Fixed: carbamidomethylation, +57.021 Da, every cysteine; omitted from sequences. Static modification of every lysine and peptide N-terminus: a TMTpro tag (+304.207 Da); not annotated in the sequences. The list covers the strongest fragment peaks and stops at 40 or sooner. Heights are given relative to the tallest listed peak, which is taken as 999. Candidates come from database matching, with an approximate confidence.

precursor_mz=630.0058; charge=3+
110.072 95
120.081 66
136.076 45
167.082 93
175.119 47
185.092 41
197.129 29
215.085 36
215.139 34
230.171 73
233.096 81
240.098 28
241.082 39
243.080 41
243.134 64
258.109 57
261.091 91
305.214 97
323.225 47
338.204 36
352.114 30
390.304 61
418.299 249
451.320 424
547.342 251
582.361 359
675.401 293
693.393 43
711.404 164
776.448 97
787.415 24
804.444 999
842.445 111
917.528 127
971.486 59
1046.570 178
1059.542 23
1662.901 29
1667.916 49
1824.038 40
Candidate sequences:
1. IEQEIEMEMK, 99%
Calculated monoisotopic mass: 1886.9979 Da; Mass error: -1.2 ppm; Explained intensity: 83%; Bonds covered: 9 of 9; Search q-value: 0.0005; Taxon: Homo sapiens; Residues the ladder does not order: none
Peak labels:
110.072 95 = ?
120.081 66 = ?
136.076 45 = ?
167.082 93 = ?
175.119 47 = ?
185.092 41 = ?
197.129 29 = ?
215.085 36 = ?
215.139 34 = internal-EI-CO
230.171 73 = ?
233.096 81 = internal-EM-CO
240.098 28 = internal-EQ-H2O
241.082 39 = ?
243.080 41 = internal-EM-H2O
243.134 64 = internal-EI
258.109 57 = internal-EQ
261.091 91 = internal-EM
305.214 97 = intact tag
323.225 47 = ?
338.204 36 = ?
352.114 30 = ?
390.304 61 = a1
418.299 249 = b1
451.320 424 = y1
547.342 251 = b2
582.361 359 = y2
675.401 293 = b3
693.393 43 = y3-H2O
711.404 164 = y3
776.448 97 = a4
787.415 24 = b4-NH3
804.444 999 = b4
842.445 111 = y4
917.528 127 = b5
971.486 59 = y5
1046.570 178 = b6
1059.542 23 = ?
1662.901 29 = ?
1667.916 49 = ?
1824.038 40 = ?

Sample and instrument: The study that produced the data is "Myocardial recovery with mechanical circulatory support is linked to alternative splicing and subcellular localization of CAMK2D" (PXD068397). Sample: Homo sapiens. The study seeks molecular signatures of myocardial recovery (reverse remodeling) after left ventricular assist device support in heart failure. Paired pre- and post-LVAD myocardial samples from responders and non-responders, plus non-failing control hearts, were profiled by RNA-seq and TMT proteomics and phosphoproteomics, with follow-up in rodent cardiomyocytes and engineered heart tissues. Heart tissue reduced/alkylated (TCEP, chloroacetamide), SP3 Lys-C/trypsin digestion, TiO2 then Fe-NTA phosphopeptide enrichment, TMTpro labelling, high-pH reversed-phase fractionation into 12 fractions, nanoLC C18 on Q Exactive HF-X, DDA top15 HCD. Digestion protease: trypsin. MS used: Q Exactive HF-X. Note that fragments of known charge are reported as if singly charged.